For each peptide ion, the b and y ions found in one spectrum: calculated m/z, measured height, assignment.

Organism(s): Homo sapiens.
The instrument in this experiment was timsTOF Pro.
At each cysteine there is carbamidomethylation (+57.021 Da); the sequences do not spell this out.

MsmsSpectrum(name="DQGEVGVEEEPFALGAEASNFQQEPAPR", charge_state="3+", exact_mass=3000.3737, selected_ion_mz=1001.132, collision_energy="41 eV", mz=np.array([272.17,430.16,440.26,529.23,543.77,569.30,586.25,685.32,697.36,807.90,814.36,825.42,943.40,965.48,972.49,1030.00,1072.44,1086.53,1173.56,1244.60,1373.64]), y=np.array([73.54,81.79,47.66,58.25,64.11,28.83,30.59,52.34,62.94,29.42,15.88,39.40,100.00,18.24,24.71,55.27,46.46,34.72,31.18,48.24,24.71]), label=["y2","b4","y4","b5","y9++","y5","b6","b7","y6","y15++","b8","y7","b9","y18++","y8","y19++","b10","y9","y10","y11","y12"])

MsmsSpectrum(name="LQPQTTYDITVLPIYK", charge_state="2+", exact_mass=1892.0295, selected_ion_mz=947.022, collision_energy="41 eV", mz=np.array([310.18,520.31,568.31,633.40,732.47,832.42,833.51,947.45,1060.53,1061.62,1426.78]), y=np.array([91.50,63.18,75.49,96.24,37.74,34.91,100.00,90.58,58.50,28.30,86.82]), label=["y2","y4","b5","y5","y6","b7","y7","b8","b9","y9","y12"])

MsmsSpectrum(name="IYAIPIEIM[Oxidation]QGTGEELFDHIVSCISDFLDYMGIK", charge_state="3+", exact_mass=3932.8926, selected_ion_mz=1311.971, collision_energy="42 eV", mz=np.array([277.15,348.19,448.26,461.28,558.33,611.32,671.41,800.46,913.54,986.50,1144.07,1201.57,1237.12,1245.65,1346.70,1373.68]), y=np.array([59.13,100.00,30.40,27.71,26.03,30.74,20.95,36.82,14.87,17.57,25.34,33.79,21.29,8.11,3.38,18.92]), label=["b2","b3","y4","b4","b5","y5","b6","b7","b8","y8","b20++","y20++","b22++","b11","b12","b24++"])

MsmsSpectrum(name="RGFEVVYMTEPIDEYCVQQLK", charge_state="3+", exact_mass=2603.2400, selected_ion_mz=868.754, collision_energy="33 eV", mz=np.array([260.20,295.16,344.69,361.20,388.21,388.26,426.22,469.74,490.24,491.74,516.31,534.26,542.27,589.31,591.78,606.79,615.38,648.32,655.32,688.38,696.85,711.86,761.37,769.37,775.41,811.89,833.89,851.44,877.41,915.42,938.48,958.94,982.48,995.44,1008.48,1044.97,1067.52,1083.53,1109.00,1173.03,1182.55,1212.57,1229.57,1295.63,1392.68,1422.71,1521.73,1537.74,1622.77]), y=np.array([12.66,5.05,5.58,4.80,11.21,15.33,8.93,6.26,4.08,14.84,19.46,11.74,14.50,10.05,8.44,8.73,9.90,2.91,7.96,29.30,100.00,5.53,5.14,3.93,19.46,4.80,3.11,11.89,6.02,8.98,17.81,2.13,16.98,1.84,6.21,5.44,11.89,6.50,3.06,4.46,9.31,11.74,0.87,2.81,9.08,0.44,1.80,2.43,0.87]), label=["y2","b5++","b6++","b3","y6++","y3","b7++","y7++","b4","b8++","y4","y8++","b9++","b5","y9++","b10++","y5","y10++","b11++","b6","y11++","b12++","y12++","b13++","y6","y13++","b14++","b7","y14++","b15++","y7","y15++","b8","b16++","y16++","b17++","y8","b9","b18++","b19++","y9","b10","b20++","y10","y11","b12","y12","b13","y13"])

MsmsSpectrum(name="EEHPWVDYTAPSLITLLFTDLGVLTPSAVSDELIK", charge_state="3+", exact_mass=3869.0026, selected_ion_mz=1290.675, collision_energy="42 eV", mz=np.array([373.28,704.38,803.45,983.50,1056.44,1058.57,1159.62,1221.61,1272.70,1299.66]), y=np.array([83.64,86.23,71.53,100.00,51.71,37.94,26.73,91.36,47.41,69.82]), label=["y3","y6","y7","b17++","b8","y10","y11","b21++","y12","b23++"])

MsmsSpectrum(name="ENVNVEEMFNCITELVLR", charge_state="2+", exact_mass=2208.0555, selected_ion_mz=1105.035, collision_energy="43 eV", mz=np.array([244.09,288.20,343.16,387.27,457.20,500.36,556.27,629.40,685.32,730.45,814.36,843.53,945.40,1003.56,1092.47,1117.60,1264.67,1395.71,1524.75]), y=np.array([57.23,71.14,77.54,25.66,51.86,100.00,52.39,38.50,63.62,74.85,5.35,33.15,17.65,40.65,32.62,42.24,42.24,11.23,10.16]), label=["b2","y2","b3","y3","b4","y4","b5","y5","b6","y6","b7","y7","b8","y8","b9","y9","y10","y11","y12"])

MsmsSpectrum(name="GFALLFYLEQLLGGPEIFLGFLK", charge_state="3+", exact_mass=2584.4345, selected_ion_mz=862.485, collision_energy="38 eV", mz=np.array([276.13,389.22,502.30,532.31,577.37,645.88,649.37,702.42,724.44,766.45,812.43,837.52,925.52,1063.62,1099.12,1120.64,1177.66,1182.62,1290.75,1295.70]), y=np.array([61.33,39.40,99.27,87.60,59.86,79.54,59.13,72.27,87.60,100.00,6.57,39.40,64.26,33.57,46.00,34.30,15.33,13.87,24.82,29.20]), label=["b3","b4","b5","y9++","y5","y12++","b6","y13++","y6","y14++","b7","y7","b8","y9","y19++","y10","y11","b10","y12","b11"])

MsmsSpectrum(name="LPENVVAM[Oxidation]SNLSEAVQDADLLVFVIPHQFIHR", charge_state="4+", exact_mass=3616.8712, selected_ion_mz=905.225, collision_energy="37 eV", mz=np.array([652.37,696.90,723.40,870.44,960.53,1024.56,1570.78]), y=np.array([40.33,68.90,100.00,68.90,93.26,55.47,71.44]), label=["b6","y11++","b7","b8","y16++","y17++","b15"])

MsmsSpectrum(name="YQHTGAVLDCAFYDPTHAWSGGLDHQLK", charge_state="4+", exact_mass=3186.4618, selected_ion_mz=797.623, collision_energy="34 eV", mz=np.array([329.65,379.19,388.26,405.73,429.19,434.24,435.73,477.75,493.24,525.31,530.24,570.79,573.26,587.26,606.31,608.77,640.34,658.29,674.84,682.31,753.43,757.36,763.84,773.89,810.45,821.35,831.41,867.47,870.45,912.94,920.40,954.50,985.47,986.47,988.93,1021.99,1024.45,1102.00,1117.49,1140.58,1145.50,1159.52,1161.01,1211.62,1216.06,1216.54,1218.03,1348.68,1363.61,1546.78]), y=np.array([37.57,35.40,12.98,41.36,42.70,30.54,24.87,26.49,19.46,44.60,45.41,23.51,20.00,61.08,35.40,28.37,65.43,32.42,25.15,29.20,14.87,94.04,19.19,76.46,16.49,14.32,100.00,16.76,22.97,84.86,26.76,24.87,19.73,48.12,8.92,35.13,15.41,52.15,9.73,16.76,19.19,10.81,46.75,14.60,20.00,22.71,7.30,2.43,2.43,14.32]), label=["b6++","b7++","y3","y7++","b3","y8++","b8++","y9++","b9++","y4","b4","y10++","b10++","b5","y11++","b11++","y5","b6","y12++","b12++","y6","b7","b13++","y14++","y7","b14++","y15++","y8","b8","y16++","b16++","y9","b9","y17++","b17++","y18++","b18++","y19++","b19++","y10","b10","y20++","b20++","y11","y21++","b11","b22++","y12","b12","y14"])

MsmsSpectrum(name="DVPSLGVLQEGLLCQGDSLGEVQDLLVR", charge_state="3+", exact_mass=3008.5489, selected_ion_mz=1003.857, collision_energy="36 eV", mz=np.array([486.28,512.27,569.29,614.85,668.36,901.46,909.50,971.55,986.51,1028.57,1051.03,1141.66,1171.60,1481.77]), y=np.array([46.31,91.16,38.96,100.00,63.23,65.43,34.57,71.34,41.92,62.50,80.86,54.39,64.70,50.00]), label=["y8++","b5","b6","y11++","b7","y16++","b9","y8","y18++","y9","y19++","y10","y21++","b14"])

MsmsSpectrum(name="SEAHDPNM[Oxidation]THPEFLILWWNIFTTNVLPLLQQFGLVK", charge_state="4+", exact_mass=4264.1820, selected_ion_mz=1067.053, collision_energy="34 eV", mz=np.array([416.29,563.36,568.72,571.85,691.41,785.47,811.85,819.47,868.39,924.93,1017.97,1142.69,1168.03,1255.78,1265.71,1468.89]), y=np.array([37.30,76.17,100.00,67.48,74.61,46.83,84.91,73.00,98.39,96.83,69.04,95.21,64.31,54.79,59.52,63.48]), label=["y4","y5","b10++","y10++","y6","y14++","b14++","y7","b15++","b16++","b17++","y10","b19++","y11","y21++","y13"])

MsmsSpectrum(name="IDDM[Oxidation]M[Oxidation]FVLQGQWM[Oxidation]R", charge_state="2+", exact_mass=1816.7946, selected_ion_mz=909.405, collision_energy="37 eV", mz=np.array([491.18,508.23,636.29,638.22,693.31,785.28,821.37,884.35,934.46,1033.52,1180.59,1327.63]), y=np.array([45.80,43.92,75.68,100.00,50.49,59.81,64.50,57.03,53.27,56.05,49.54,33.64]), label=["b4","y3","y4","b5","y5","b6","y6","b7","y7","y8","y9","y10"])

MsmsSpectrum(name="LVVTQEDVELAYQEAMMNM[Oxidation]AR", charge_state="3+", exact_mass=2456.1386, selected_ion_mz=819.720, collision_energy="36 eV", mz=np.array([420.68,507.23,541.33,549.23,638.27,670.38,769.32,785.40,840.35,884.47,969.40,1013.51,1097.45,1126.60,1197.64,1260.52]), y=np.array([82.49,56.34,100.00,15.07,79.34,63.49,96.01,47.62,58.73,64.27,41.25,53.16,54.74,61.11,34.90,31.75]), label=["y7++","y4","b5","y9++","y5","b6","y6","b7","y7","b8","y8","b9","y9","b10","b11","y10"])